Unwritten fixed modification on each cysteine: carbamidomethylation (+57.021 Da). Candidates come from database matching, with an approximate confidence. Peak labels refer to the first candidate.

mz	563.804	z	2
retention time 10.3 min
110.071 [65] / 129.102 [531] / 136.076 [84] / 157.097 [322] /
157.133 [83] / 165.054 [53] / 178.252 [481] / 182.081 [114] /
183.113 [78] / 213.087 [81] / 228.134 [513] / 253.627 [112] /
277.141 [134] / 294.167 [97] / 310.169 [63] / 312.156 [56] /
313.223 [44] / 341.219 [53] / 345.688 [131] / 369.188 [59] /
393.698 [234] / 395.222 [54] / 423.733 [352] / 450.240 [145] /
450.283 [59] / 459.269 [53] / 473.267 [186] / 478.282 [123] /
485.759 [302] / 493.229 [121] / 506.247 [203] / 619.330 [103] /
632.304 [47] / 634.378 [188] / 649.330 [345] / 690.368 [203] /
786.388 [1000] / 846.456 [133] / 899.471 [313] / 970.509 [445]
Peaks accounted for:
ion	m/z
y1	182.081
y4	493.229
y5	649.330
y6	786.388
y6^2	393.698
y7	899.471
y7^2	450.240
y8	970.509
y8^2	485.759
b2	157.097
b3	228.134
b4	341.219
b5	478.282
b6	634.378
b8	846.456
b8^2	423.733
b9^2	473.267
y5-NH3	632.304
a2	129.102
a4	313.223
a5	450.283
int. PD	213.087
int. HR	294.167
int. PDV	312.156
int. RPD	369.188
int. HRPD	506.247
Imm-H	110.071
Imm-Y	136.076
Proposed sequence: GVALHRPDVY
Chance of being right: 99%
Intensity explained: 80%
Backbone bonds with an ion: 7 of 9
Measured neutral mass: 1125.593 Da
Specificity: one end was not made by the enzyme
Residues whose order the peaks leave open: G1-V2, P7-D8

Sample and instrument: Organism of origin: Homo sapiens. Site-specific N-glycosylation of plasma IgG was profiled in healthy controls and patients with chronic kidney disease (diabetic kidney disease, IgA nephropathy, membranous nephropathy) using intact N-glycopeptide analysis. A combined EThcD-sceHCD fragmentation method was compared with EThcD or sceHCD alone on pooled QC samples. Digested with trypsin. Acquired on Orbitrap Fusion Lumos with HCD.